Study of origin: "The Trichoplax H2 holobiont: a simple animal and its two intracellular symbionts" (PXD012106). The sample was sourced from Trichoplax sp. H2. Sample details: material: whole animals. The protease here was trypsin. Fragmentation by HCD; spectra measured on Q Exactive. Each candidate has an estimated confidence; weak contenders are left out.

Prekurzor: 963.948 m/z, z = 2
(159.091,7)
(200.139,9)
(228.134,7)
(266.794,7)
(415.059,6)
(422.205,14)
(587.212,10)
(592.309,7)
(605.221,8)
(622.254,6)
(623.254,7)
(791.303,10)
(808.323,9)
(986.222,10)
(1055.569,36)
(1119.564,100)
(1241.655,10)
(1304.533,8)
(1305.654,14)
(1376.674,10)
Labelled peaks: y4 at 422.205, y6 +AV at 592.309, y11 at 1119.564, y12 +W at 1305.654, y13 +A at 1376.674, b6 at 622.254, b7 +W at 808.323, y2-H2O at 200.139, y11-CH4SO at 1055.569, y12-CH4SO at 1241.655, b6-NH3 at 605.221, b7-NH3 at 791.303, immonium W at 159.091
Best hit: GDTNYAWPTSEIAVM[+15.9949]GAK
ID confidence: probable
Alternatives: none
Mods: oxidation on M15 | Molecular formula: C84H127N21O29S | Monoisotopic mass: 1925.8829 Da | Share of listed intensity explained: 82% | Backbone bonds with an ion: 5 of 17 | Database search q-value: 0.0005 | Protein: Propionyl-CoA carboxylase beta chain, mitochondrial (TRIADDRAFT_52211, B3RM28) | Neutral mass: 1925.881 Da | Order taken from the database: G1-Y5, P8-I12, A13-V14, M15-K18